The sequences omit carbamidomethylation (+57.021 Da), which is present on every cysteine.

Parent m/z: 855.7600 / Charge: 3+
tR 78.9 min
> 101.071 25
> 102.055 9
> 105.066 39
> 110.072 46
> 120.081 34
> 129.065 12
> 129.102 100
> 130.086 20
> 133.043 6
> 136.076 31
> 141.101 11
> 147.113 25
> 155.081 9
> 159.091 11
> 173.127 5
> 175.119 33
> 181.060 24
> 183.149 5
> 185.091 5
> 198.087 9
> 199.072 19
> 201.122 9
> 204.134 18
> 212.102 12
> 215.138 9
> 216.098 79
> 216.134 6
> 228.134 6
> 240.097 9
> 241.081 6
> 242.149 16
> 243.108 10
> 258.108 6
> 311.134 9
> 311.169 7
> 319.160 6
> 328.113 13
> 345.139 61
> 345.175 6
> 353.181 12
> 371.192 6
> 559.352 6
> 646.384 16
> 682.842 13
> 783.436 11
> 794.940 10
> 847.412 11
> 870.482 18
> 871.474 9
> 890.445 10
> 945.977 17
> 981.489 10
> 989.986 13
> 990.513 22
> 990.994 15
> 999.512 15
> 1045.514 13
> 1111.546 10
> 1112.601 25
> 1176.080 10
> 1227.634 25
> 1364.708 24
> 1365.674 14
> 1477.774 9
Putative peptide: SQELQAQSSQIHDLESHSTVLAR isolated at M+1
Chance of being right: 0.80
Competing matches: SQELQ[+0.9840]AQSSQIHDLESHSTVLAR, probability 0.10
Source protein: Centrosome-associated protein CEP250 (CEP250, Q9BV73) | Residues: 1601-1623 | Organism: Homo sapiens | Precursor neutral mass: 2564.258 Da (M+1 peak)
Interpreted peaks, assuming the first: y(1)+ +R (175.119), y(5)+ (559.352), y(6)+ +S (646.384), y(7)+ +H (783.436), y(8)+ +S (870.482), y(9)+ +E (999.512), y(10)+ +L (1112.601), y(11)+ +D (1227.634), y(12)+ +H (1364.708), y(12)++ (682.842), y(13)+ +I (1477.774), y(16)++ +SSQ (890.445), y(18)++ +AQ (989.986), b(2)+ +SQ (216.098), b(3)+ +E (345.139), y(17)-NH3++ (945.977), y(18)-NH3++ (981.489), y(19)-NH3++ (1045.514), b(2)-H2O+ (198.087), b(2)-NH3+ (199.072), b(3)-NH3+ (328.113), TV-CO internal (173.127), TV internal (201.122), QE-H2O internal (240.097), LQ internal (242.149), QE internal (258.108), QEL-H2O internal (353.181), QEL internal (371.192), Imm-Q (101.071), Imm-E (102.055), Imm-H (110.072)

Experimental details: Sampled organism(s): Homo sapiens. The sample: strain: ZR-75-1; material: cultured breast cancer cells; health: breast carcinoma cell line; method: label-free LC-MS/MS, Q Exactive. Proteolysis was carried out with trypsin. Fragmentation | HCD.